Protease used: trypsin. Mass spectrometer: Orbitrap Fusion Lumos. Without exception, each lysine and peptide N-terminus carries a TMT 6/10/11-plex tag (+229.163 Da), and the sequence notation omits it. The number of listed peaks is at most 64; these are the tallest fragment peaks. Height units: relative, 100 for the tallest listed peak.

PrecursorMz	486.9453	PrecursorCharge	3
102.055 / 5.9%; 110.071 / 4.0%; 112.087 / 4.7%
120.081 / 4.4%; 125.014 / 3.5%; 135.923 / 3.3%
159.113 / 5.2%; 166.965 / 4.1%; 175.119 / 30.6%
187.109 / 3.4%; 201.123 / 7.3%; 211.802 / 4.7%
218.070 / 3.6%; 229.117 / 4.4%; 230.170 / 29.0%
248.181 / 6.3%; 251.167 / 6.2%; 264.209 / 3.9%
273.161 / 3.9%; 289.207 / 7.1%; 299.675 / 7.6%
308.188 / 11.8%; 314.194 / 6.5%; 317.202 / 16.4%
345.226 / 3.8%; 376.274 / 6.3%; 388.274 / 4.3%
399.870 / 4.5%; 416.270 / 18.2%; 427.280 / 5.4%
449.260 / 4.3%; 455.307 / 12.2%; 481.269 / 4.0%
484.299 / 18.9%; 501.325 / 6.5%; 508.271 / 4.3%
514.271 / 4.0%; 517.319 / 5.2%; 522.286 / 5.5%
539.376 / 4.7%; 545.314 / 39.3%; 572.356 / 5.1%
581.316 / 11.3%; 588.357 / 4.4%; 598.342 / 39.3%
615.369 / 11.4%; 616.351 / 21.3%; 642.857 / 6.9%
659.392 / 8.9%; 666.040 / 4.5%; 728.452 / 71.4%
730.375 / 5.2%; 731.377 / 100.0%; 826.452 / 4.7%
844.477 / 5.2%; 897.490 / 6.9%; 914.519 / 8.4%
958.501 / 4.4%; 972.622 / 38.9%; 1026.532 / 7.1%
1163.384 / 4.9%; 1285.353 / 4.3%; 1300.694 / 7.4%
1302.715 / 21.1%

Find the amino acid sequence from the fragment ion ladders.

The uncharged mass of the precursor at m/z 486.9453 (3+) is 1457.814 Da.

The y ions, taken from the C-terminus, build up from water plus a proton (19.018):
y1 175.119: +156.101 = R
y 501.325: +326.206 = an open gap
y 615.369: +114.044 = N
y 728.452: +113.083 = L/I
y 914.519: +186.067 = possibly W, or A + D, or E + G
The whole peptide (MH+) lies 544.30 above the last y ion, matching possibly E + W, after taking off the terminal +229.16

b ladder from the N-terminus, baseline proton = 1.007:
b1 317.202: +316.195 = S with the terminal +229.16
b2 416.270: +99.068 = V
b3 545.314: +129.044 = E
b4 616.351: +71.037 = A
b5 731.377: +115.026 = D
b7 958.501: +227.124 = possibly A + R, or L/I + N, or Q + V

Partial sequence: SVEADLN[gap 326.206]R. Each L may be isoleucine.

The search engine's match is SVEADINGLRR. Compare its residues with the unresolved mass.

326.206 = GLR (calculated 326.207)
Calculated mass 1457.815 Da; observed 1457.814 Da.

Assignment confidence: 0.99
Assigned peaks: immonium E at 102.055 | immonium R-NH3 at 112.087 | y1 at 175.119 | internal VE-CO at 201.123 | internal VE at 229.117 | cleaved tag at 230.170 | y4²⁺ at 251.167 | a1 at 289.207 | y5-NH3²⁺ at 299.675 | y5²⁺ at 308.188 | y2-NH3 at 314.194 | b1 at 317.202 | a2 at 388.274 | b2 at 416.270 | y3-NH3 at 427.280 | prec-NH3³⁺ at 481.269 | y4-NH3 at 484.299 | y4 at 501.325 | a3 at 517.319 | y9²⁺ at 522.286 | b3 at 545.314 | a4 at 588.357 | b4-H2O at 598.342 | y5 at 615.369 | b4 at 616.351 | b10²⁺ at 642.857 | y6 at 728.452 | b5 at 731.377 | b6-H2O at 826.452 | y8-NH3 at 897.490 | y8 at 914.519 | b7 at 958.501 | y9-NH3 at 1026.532